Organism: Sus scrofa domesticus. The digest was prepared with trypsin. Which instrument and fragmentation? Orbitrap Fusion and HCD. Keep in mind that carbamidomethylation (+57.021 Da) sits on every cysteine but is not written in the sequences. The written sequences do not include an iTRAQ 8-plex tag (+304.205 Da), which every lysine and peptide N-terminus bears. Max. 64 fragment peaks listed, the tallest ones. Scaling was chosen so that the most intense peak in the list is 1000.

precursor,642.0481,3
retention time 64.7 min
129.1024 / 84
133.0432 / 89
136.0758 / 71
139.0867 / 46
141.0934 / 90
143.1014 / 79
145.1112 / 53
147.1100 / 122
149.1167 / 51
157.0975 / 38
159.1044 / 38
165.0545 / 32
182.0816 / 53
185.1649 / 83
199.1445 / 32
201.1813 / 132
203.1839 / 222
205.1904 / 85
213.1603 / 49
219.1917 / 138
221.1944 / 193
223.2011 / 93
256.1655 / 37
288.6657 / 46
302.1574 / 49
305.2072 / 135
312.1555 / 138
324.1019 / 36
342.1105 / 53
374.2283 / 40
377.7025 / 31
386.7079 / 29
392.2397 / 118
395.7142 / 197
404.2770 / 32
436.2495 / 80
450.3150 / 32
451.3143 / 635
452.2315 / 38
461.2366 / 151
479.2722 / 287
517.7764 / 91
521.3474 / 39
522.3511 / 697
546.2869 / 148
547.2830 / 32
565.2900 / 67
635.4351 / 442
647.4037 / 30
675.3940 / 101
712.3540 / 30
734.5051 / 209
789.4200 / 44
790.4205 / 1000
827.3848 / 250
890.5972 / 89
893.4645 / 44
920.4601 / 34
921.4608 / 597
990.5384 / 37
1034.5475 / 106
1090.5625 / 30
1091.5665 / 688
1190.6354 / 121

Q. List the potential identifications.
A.
- SSPVDMLGVVLAK [99%]

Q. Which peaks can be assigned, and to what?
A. y1 451.3143, y2 522.3511, y3 635.4351, y4 734.5051, y6 890.5972, b1 392.2397, b2 479.2722, b4 675.3940, b5 790.4205, b6 921.4608, b7 1034.5475, b8 1091.5665, b9 1190.6354, a4 647.4037, a6 893.4645, internal GV-28 129.1024, internal GV 157.0975, internal VL-28 185.1649, internal VV 199.1445, internal VL 213.1603, internal GVV 256.1655, internal PVD 312.1555

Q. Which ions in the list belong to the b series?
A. b1, b2, b4, b5, b6, b7, b8 and b9.

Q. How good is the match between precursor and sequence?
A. Calculated m/z: 642.0514; error: -5.2 ppm.

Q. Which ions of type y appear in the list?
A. y1, y2, y3, y4 and y6.

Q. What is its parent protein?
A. SH3 domain-containing protein (A0A8D1MNM1), residues 2596 to 2608 (other genes whose proteins hold it: 40).